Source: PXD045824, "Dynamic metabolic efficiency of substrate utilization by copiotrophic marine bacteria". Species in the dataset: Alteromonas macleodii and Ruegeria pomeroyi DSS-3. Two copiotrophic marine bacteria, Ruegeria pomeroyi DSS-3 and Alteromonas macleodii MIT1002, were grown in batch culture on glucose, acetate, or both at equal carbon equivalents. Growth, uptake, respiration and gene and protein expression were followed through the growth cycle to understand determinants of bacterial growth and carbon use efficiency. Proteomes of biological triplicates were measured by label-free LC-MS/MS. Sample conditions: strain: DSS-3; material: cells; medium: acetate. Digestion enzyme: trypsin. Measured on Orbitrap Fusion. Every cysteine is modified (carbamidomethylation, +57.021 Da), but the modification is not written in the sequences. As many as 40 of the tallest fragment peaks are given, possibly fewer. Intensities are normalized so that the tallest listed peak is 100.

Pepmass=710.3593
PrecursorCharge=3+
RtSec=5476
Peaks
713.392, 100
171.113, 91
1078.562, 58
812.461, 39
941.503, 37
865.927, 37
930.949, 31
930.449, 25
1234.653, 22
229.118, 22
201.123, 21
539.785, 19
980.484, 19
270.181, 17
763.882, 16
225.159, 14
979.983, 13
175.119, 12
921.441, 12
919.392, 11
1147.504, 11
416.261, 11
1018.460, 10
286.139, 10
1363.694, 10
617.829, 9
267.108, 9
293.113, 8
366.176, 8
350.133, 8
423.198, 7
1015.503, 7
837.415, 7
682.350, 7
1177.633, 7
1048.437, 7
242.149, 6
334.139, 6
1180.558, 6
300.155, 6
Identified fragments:
  175.12 y1
  416.26 y3
  713.39 y6
  812.46 y7
  941.50 y8
  1078.56 y9
  539.79 y9(2+)
  1177.63 y10
  1234.65 y11
  617.83 y11(2+)
  1363.69 y12
  682.35 y12(2+)
  763.88 y13(2+)
  837.42 y14(2+)
  865.93 y15(2+)
  930.45 y16(2+)
  979.98 y17(2+)
  1015.50 y18(2+)
  171.11 b2
  270.18 b3
  921.44 b17(2+)
  201.12 internal VE-28
  229.12 internal VE
  242.15 internal QL
  267.11 internal HE
  286.14 internal VEG
  293.11 internal YE
  300.16 internal AVE
  334.14 internal EGF
  350.13 internal YEG
  366.18 internal VHE
  423.20 internal EGVH
  930.95 y16(2+) 13C
  980.48 y17(2+) 13C
Proposed peptides: {"VAVEGFYEGVHEVPAEQLR": "99%"}
PTMs: none
Precursor error: -1.3 ppm
Share of listed intensity explained: 92%
Bond coverage: 16 of 18
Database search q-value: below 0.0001
Organism: Ruegeria pomeroyi
Neutral mass: 2128.056 Da